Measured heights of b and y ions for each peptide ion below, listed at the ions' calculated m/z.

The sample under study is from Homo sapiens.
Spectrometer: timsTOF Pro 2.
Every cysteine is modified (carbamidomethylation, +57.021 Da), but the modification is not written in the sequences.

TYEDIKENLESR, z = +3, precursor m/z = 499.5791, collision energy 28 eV
- mz:616.810 int:1.000 (y10^2)
- mz:747.363 int:0.398 (y6)
- mz:875.458 int:0.303 (y7)
- mz:265.118 int:0.260 (b2)
- mz:698.341 int:0.247 (y11^2)
- mz:552.288 int:0.241 (y9^2)
- mz:494.775 int:0.236 (y8^2)
- mz:1103.569 int:0.195 (y9)
- mz:438.233 int:0.182 (y7^2)
- mz:993.452 int:0.179 (b8)
- mz:618.321 int:0.171 (y5)
- mz:391.194 int:0.160 (y3)
- mz:262.151 int:0.152 (y2)
- mz:988.542 int:0.122 (y8)
- mz:509.188 int:0.119 (b4)
- mz:504.278 int:0.076 (y4)
- mz:618.293 int:0.038 (b10^2)

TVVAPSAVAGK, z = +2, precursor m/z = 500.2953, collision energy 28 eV
- mz:799.467 int:1.000 (y9)
- mz:700.399 int:0.574 (y8)
- mz:629.362 int:0.451 (y7)
- mz:300.192 int:0.325 (b3)
- mz:275.171 int:0.149 (y3)
- mz:204.134 int:0.147 (y2)
- mz:532.309 int:0.120 (y6)
- mz:853.478 int:0.114 (b10)
- mz:468.282 int:0.083 (b5)
- mz:371.229 int:0.082 (b4)
- mz:201.123 int:0.068 (b2)
- mz:445.277 int:0.068 (y5)
- mz:374.240 int:0.055 (y4)
- mz:555.314 int:0.038 (b6)

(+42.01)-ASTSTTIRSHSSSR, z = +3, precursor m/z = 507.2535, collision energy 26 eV
- mz:609.813 int:1.000 (y11^2)
- mz:703.853 int:0.916 (y13^2)
- mz:704.346 int:0.766 (b7)
- mz:660.337 int:0.617 (y12^2)
- mz:566.297 int:0.526 (y10^2)
- mz:515.773 int:0.236 (y9^2)
- mz:660.306 int:0.205 (y6)
- mz:465.249 int:0.154 (y8^2)
- mz:302.135 int:0.147 (b3)
- mz:408.707 int:0.123 (y7^2)
- mz:1030.539 int:0.115 (y9)
- mz:586.289 int:0.109 (b11^2)
- mz:436.215 int:0.087 (y4)
- mz:389.167 int:0.084 (b4)
- mz:947.479 int:0.079 (b9)
- mz:262.151 int:0.055 (y2)
- mz:349.183 int:0.050 (y3)

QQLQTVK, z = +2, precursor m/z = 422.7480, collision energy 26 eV
- mz:475.287 int:1.000 (y4)
- mz:588.372 int:0.852 (y5)
- mz:246.181 int:0.372 (y2)
- mz:370.208 int:0.336 (b3)
- mz:257.124 int:0.305 (b2)
- mz:599.315 int:0.292 (b5)
- mz:347.229 int:0.247 (y3)
- mz:716.430 int:0.242 (y6)